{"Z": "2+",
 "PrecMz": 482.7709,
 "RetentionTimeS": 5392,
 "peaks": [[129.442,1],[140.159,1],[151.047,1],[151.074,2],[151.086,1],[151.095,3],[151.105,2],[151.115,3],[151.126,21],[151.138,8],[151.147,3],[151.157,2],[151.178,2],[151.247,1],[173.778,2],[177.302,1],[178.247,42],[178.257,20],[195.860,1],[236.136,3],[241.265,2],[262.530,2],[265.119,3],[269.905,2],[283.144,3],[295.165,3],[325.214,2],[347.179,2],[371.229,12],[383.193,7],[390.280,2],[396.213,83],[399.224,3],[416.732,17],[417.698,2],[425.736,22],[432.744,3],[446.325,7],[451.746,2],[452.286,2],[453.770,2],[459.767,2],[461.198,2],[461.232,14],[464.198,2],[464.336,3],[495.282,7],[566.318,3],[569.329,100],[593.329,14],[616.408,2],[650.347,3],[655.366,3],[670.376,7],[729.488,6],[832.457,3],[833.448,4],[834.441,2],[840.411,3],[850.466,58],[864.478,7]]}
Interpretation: GLLDAVTYL - confident
Chemical formula: C45H73N9O14; Calculated mass: 963.5277 Da; Protein: Cytosolic phospholipase A2 gamma (PLA2G4C, Q9UP65); Position in protein: 70-78; Protein's organism: Homo sapiens; Observed mass: 963.527 Da; Stretches of unproven order: G1-D4, Y8-L9
Peak labels: b6 569.329, y3 396.213, a4 371.229, y4 495.282, b7 670.376, y5 566.318, b4 399.224, y2 295.165

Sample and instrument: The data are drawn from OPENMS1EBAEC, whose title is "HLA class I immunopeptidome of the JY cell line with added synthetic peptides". The sample material stems from Homo sapiens. HLA class I immunopeptidome of the JY cell line was measured with synthetic tumor-associated peptides (TUMAPs) spiked in at different amounts. The design is a dilution series of the added peptides with triplicate runs per level. Recorded for this sample: strain: JY cell line. The workflow contained no protease digestion step. Spectra were acquired by CID fragmentation.